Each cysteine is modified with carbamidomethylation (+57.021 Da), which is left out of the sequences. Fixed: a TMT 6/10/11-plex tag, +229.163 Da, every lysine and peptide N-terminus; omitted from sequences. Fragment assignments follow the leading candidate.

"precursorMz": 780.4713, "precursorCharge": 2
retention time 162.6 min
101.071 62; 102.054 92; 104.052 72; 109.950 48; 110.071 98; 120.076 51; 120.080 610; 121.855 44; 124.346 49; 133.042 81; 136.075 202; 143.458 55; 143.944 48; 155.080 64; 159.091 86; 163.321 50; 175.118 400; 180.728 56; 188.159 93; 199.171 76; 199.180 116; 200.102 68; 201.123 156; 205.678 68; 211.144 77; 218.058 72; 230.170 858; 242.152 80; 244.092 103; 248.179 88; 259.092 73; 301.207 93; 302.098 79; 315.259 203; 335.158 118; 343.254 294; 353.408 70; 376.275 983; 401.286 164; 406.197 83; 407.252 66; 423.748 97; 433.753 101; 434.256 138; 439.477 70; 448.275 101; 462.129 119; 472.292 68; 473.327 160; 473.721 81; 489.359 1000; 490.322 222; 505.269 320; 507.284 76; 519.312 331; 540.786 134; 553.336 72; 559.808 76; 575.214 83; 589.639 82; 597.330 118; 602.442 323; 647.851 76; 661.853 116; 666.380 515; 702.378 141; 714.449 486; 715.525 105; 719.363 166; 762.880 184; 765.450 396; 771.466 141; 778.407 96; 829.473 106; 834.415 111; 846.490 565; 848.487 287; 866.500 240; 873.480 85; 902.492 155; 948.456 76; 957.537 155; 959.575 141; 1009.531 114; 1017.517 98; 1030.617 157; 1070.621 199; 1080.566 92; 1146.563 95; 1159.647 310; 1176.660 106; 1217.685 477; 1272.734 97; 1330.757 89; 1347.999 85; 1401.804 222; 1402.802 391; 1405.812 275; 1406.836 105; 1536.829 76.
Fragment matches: 230.170: intact tag, 120.080: immonium F, 846.490: b5, 714.449: y6, 1217.685: y10, 175.118: y1, 1159.647: b8, 343.254: b1, 490.322: b2, 315.259: a1, 1070.621: y9, 401.286: y3, 1030.617: b7, 957.537: y8, 771.466: p-18^2, 959.575: b6, 829.473: y7, 1272.734: b9, 102.054: immonium E, 101.071: immonium Q
First choice: LFLQDLAELIR (confidence 0.99)
Modifications: only the fixed ones
Chemical formula: C70[13C]4H123N16[15N]O19
Theoretical neutral mass: 1558.9286 Da
Mass error: -0.3 ppm
From protein: Deacetylase sirtuin-type domain-containing protein (SIRT3, A0ABI7W4V8)
Location: 96-106

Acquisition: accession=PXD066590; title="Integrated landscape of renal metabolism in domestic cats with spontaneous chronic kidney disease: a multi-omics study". Species sampled: Felis catus. The sample: material: kidney cortex. Digestion: trypsin. Acquired on Orbitrap Fusion Lumos.